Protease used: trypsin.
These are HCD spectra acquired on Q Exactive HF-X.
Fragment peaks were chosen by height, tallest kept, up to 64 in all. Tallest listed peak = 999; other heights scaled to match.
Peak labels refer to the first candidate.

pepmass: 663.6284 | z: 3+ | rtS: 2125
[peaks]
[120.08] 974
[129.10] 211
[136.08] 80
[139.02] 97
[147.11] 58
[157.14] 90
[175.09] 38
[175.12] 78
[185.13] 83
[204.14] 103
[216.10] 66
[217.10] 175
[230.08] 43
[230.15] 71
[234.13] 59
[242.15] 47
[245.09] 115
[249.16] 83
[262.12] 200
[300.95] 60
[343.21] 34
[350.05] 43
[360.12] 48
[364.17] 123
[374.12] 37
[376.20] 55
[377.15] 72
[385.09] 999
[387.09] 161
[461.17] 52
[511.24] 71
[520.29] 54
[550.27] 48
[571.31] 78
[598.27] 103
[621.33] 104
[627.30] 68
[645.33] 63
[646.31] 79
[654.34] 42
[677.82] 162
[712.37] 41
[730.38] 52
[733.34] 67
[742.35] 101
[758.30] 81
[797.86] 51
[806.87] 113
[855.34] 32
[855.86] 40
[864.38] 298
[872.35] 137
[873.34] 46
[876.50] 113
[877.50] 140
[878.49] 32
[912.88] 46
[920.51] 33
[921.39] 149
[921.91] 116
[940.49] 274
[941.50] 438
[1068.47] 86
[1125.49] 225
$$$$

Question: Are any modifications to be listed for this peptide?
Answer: Yes. Mods: carbamidomethylation on C12 and carbamidomethylation on C15.

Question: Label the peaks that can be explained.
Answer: 120.08 is imm. F; 864.38 is b7+; 1125.49 is y10+; 129.10 is y1-H2O+; 262.12 is b2+; 677.82 is y12++; 872.35 is y7+; 364.17 is y3+; 245.09 is b2-NH3+; 806.87 is y14++; 204.14 is y2+; 598.27 is y5+; 742.35 is y13++; 1068.47 is y9+; 758.30 is y6+; 377.15 is b3+; 511.24 is y4+; 230.15 is internal TK; 627.30 is y11++; 733.34 is y13-H2O++; 234.13 is a2+; 147.11 is y1+; 797.86 is y14-H2O++; 360.12 is b3-NH3+; 550.27 is b10-H2O++; 912.88 is b16-H2O++; 230.08 is internal ND; 855.86 is y15-NH3++; 374.12 is internal DEE

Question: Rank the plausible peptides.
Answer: {"FNDEETKGPVNC(cam)SFC(cam)GK": "99%"}